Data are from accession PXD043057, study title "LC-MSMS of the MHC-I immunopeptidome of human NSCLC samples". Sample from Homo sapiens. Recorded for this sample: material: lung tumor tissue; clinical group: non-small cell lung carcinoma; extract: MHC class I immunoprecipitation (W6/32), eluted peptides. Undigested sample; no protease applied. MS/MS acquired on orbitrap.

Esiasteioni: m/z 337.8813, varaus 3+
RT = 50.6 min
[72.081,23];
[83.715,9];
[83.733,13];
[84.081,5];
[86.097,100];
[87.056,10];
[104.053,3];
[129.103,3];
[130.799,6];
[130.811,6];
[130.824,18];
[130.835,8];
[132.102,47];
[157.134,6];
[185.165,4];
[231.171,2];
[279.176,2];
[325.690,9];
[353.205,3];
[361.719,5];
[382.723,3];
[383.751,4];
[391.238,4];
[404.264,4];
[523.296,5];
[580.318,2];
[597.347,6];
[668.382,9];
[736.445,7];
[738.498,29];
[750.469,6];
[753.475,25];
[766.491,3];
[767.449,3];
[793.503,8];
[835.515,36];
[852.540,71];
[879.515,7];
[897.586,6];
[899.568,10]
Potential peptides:
* NPRTKALVL [firm]
Monoisotopic mass: 1010.6237 Da
Share of listed intensity explained: 43%
Bonds covered: 5 of 8
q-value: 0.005
Neutral mass: 1010.622 Da
Order not shown by the fragments: P2-K5
Matched peaks: [(72.081, "immonium V"), (84.081, "immonium K-17"), (86.097, "immonium L/I"), (87.056, "a1"), (132.102, "y1"), (231.171, "y2"), (325.690, "b6-18^2"), (382.723, "b7-17^2"), (391.238, "b7^2"), (580.318, "b5-17"), (597.347, "b5"), (668.382, "b6"), (897.586, "y8")]